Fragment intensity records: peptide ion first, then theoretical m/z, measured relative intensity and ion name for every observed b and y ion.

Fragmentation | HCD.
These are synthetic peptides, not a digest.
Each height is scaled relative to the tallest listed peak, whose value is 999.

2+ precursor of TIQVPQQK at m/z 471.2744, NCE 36
147.113	40	y1+
215.139	140	b2+
250.645	60	y4++
275.171	220	y2+
343.198	100	b3+
403.230	50	y3+
500.283	999	y4+
599.351	120	y5+
727.410	50	y6+

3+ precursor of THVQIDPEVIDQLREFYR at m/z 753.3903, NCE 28
175.119	41	y1+
239.114	795	b2+
338.182	408	y2+
466.241	122	b4+
485.251	20	y3+
506.272	102	y7++
579.325	61	b5+
669.862	41	y10++
694.352	102	b6+
782.910	999	y12++
840.423	245	y13++
896.965	265	y14++
920.447	20	b8+
960.994	550	y15++
1010.529	938	y16++
1011.537	449	y7+

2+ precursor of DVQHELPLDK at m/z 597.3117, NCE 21
147.113	440	y1+
215.103	260	b2+
262.140	350	y2+
343.161	310	b3+
375.224	50	y3+
426.235	320	y7++
472.277	889	y4+
480.220	290	b4+
490.264	949	y8++
524.259	30	b9++
539.798	709	y9++
585.361	410	y5+
609.263	549	b5+
714.403	400	y6+
722.347	999	b6+
851.462	849	y7+
932.484	220	b8+
979.521	140	y8+
1047.510	460	b9+

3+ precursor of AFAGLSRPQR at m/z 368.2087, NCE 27
175.119	40	y1+
219.113	80	b2+
322.185	20	y5++
378.727	20	y6++
400.230	50	y3+
407.238	250	y7++
442.757	999	y8++
516.291	140	y9++

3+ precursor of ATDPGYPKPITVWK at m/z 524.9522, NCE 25
147.113	60	y1+
173.092	150	b2+
288.119	30	b3+
333.192	30	y2+
372.226	10	y6++
432.261	20	y3+
484.800	40	y8++
533.308	10	y4+
566.332	30	y9++
594.842	50	y10++
643.369	999	y11++
700.882	909	y12++
743.445	50	y6+
751.406	130	y13++
968.593	60	y8+

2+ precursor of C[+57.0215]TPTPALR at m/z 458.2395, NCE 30
175.119	70	y1+
228.650	40	y4++
262.086	130	b2+
327.700	90	y6++
359.240	10	y3+
456.293	340	y4+
557.341	70	y5+
654.393	999	y6+
755.441	20	y7+

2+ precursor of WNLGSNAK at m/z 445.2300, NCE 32
147.113	150	y1+
218.150	180	y2+
301.130	330	b2+
332.193	160	y3+
414.214	60	b3+
419.225	190	y4+
476.246	999	y5+
589.330	839	y6+
703.373	709	y7+

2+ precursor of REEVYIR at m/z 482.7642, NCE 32
175.119	999	y1+
286.151	70	b2+
288.203	40	y2+
339.166	10	b5++
415.194	210	b3+
451.266	70	y3+
514.262	360	b4+
550.335	240	y4+
677.325	869	b5+
679.377	280	y5+
790.409	470	b6+
808.420	529	y6+

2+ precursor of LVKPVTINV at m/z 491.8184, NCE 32
118.086	330	y1+
213.160	330	b2+
232.129	999	y2+
319.715	40	b6++
341.255	70	b3+
345.213	30	y3+
433.279	50	b8++
537.376	200	b5+
638.424	779	b6+
642.382	150	y6+
751.508	430	b7+
770.477	729	y7+
865.551	200	b8+
869.545	50	y8+

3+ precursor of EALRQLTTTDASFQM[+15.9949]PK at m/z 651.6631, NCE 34
147.113	190	y1+
201.087	160	b2+
244.166	719	y2+
333.668	70	y5++
356.211	60	b6++
377.184	60	y6++
391.201	470	y3+
406.735	60	b7++
457.259	30	b8++
470.272	170	b4+
519.260	440	y4+
565.296	50	b10++
598.331	310	b5+
666.328	609	y5+
711.415	739	b6+
753.360	999	y6+
812.462	599	b7+
820.409	30	y14++
824.397	599	y7+
876.951	40	y15++
913.510	280	b8+
939.424	490	y8+
1014.558	90	b9+
1040.472	240	y9+
1129.585	300	b10+
1141.519	100	y10+
1200.622	60	b11+
1242.567	40	y11+
1287.654	50	b12+

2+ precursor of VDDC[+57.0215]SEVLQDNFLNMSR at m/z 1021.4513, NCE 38
175.119	260	y1+
215.103	180	b2+
262.151	220	y2+
330.130	280	b3+
393.191	210	y3+
507.234	390	y4+
620.318	270	y5+
706.235	190	b6+
767.387	200	y6+
805.303	30	b7+
881.430	839	y7+
996.457	539	y8+
1124.515	769	y9+
1237.599	999	y10+
1336.668	390	y11+
1465.710	120	y12+
1552.742	110	y13+